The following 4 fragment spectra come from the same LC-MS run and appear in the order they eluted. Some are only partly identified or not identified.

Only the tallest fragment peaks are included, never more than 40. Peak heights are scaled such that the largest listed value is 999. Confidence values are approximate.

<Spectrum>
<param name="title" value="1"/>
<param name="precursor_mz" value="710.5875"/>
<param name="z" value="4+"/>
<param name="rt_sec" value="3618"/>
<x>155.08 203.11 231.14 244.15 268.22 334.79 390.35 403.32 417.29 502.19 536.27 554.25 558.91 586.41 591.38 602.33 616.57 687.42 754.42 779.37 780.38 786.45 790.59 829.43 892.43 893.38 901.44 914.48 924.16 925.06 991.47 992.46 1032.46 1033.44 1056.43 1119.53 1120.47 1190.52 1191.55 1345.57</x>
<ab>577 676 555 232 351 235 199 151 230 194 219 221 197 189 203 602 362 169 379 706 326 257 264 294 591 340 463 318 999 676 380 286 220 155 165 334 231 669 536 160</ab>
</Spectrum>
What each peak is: 417.29 -> y(4); 554.25 -> y(5); 914.48 -> y(9); 1056.43 -> y(11); 1345.57 -> y(14); 790.59 -> y(16)(2+); 924.16 -> y(19)(2+); 616.57 -> y(19)(3+); 687.42 -> y(21)(3+); 536.27 -> b(5); 779.37 -> b(7); 390.35 -> b(7)(2+); 892.43 -> b(8); 991.47 -> b(9); 780.38 -> b(7) isotope; 893.38 -> b(8) isotope; 992.46 -> b(9) isotope
Likeliest peptide: HVNGQDQIVPGLYACGEAACASVHGANR picked at isotope +2 (prob. 90%)

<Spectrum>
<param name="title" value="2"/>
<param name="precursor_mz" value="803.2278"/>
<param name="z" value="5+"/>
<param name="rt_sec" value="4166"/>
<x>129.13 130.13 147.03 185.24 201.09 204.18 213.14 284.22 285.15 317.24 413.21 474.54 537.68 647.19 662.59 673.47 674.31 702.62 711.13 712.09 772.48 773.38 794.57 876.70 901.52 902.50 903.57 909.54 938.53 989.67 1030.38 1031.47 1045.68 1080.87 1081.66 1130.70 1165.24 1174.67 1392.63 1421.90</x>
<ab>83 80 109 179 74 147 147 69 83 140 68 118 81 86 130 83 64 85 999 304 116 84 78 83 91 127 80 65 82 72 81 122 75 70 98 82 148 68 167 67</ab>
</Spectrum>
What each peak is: 147.03 -> y(1); 284.22 -> y(2); 662.59 -> y(11)(2+); 711.13 -> y(12)(2+); 876.70 -> y(15)(2+); 285.15 -> b(2); 413.21 -> b(3); 673.47 -> b(5); 772.48 -> b(6); 1130.70 -> b(20)(2+); 129.13 -> y(1)-H2O; 1165.24 -> b(21)-H2O(2+)
Likeliest peptide: FHQFLVSETESGNISRQEAVSMIPPLLLNVRPHHK picked at isotope +1 (prob. 85%)

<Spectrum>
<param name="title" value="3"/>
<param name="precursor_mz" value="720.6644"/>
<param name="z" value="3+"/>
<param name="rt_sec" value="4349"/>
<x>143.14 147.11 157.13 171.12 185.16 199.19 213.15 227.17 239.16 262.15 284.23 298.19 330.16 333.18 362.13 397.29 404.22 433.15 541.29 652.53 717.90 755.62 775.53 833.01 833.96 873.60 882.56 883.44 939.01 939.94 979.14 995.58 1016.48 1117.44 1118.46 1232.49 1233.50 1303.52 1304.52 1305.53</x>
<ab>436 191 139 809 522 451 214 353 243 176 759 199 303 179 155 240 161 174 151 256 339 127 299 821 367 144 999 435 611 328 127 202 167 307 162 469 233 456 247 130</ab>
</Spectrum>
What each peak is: 147.11 -> y(1); 262.15 -> y(2); 333.18 -> y(3); 404.22 -> y(4); 541.29 -> y(5); 717.90 -> y(14)(2+); 775.53 -> y(15)(2+); 833.01 -> y(16)(2+); 882.56 -> y(17)(2+); 939.01 -> y(18)(2+); 995.58 -> y(19)(2+); 171.12 -> b(2); 284.23 -> b(3); 397.29 -> b(4); 143.14 -> a(2); 873.60 -> b(8) or y(17)-H2O(2+)
Likeliest peptide: VAILVDDM[+15.9949]AD[-18.0106]TCGTICHAADK (prob. 10%); alternatively VAILVDDM[+15.9949]ADTCGT[-18.0106]ICHAADK (prob. 10%); alternatively VAILVDDM[+15.9949]ADT[-18.0106]CGTICHAADK (prob. 10%); alternatively VAILVDD[-18.0106]M[+15.9949]ADTCGTICHAADK (prob. 5%)

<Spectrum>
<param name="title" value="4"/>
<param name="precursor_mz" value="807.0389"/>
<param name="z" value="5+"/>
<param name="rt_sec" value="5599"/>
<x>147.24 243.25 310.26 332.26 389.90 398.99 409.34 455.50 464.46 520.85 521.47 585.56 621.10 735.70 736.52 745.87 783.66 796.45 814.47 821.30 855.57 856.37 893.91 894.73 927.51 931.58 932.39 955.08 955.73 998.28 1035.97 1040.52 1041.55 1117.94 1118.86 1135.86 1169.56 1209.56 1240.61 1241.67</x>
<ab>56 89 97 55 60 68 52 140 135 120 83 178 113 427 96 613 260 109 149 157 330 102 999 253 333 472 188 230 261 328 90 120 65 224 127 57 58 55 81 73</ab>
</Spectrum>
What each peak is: 147.24 -> y(1); 310.26 -> y(2); 409.34 -> y(3); 735.70 -> y(12)(2+); 1117.94 -> y(19)(2+); 745.87 -> y(19)(3+); 821.30 -> y(21)(3+); 855.57 -> y(22)(3+); 893.91 -> y(23)(3+); 931.58 -> y(24)(3+); 955.08 -> y(25)(3+); 998.28 -> y(26)(3+); 1035.97 -> y(27)(3+); 814.47 -> b(9); 927.51 -> b(10); 464.46 -> b(10)(2+); 1040.52 -> b(11); 520.85 -> b(11)(2+); 1169.56 -> b(12); 585.56 -> b(12)(2+); 1240.61 -> b(13); 621.10 -> b(13)(2+); 796.45 -> b(9)-H2O; 1041.55 -> b(11) isotope; 1241.67 -> b(13) isotope
Likeliest peptide: KD[-18.0106]GNASGTTLLEALDCILPPTRPTDKPLRLPLQDVYK (prob. 10%); alternatively KDGNAS[-18.0106]GTTLLEALDCILPPTRPTDKPLRLPLQDVYK (prob. 10%); alternatively KDGNASGT[-18.0106]TLLEALDCILPPTRPTDKPLRLPLQDVYK (prob. 10%); alternatively KDGNASGTT[-18.0106]LLEALDCILPPTRPTDKPLRLPLQDVYK (prob. 10%)

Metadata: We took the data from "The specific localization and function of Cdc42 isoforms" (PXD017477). Sample organism: Homo sapiens. Conditions of this sample: strain: HEK; material: cell lysate; extract: GFP-Trap immunoprecipitation, on-bead trypsin/LysC digest; time: 2 days after transfection. Digestion was done with trypsin. The spectra come from Orbitrap Fusion, and fragmentation was by HCD. Fragment m/z values are accurate only to about 0.5.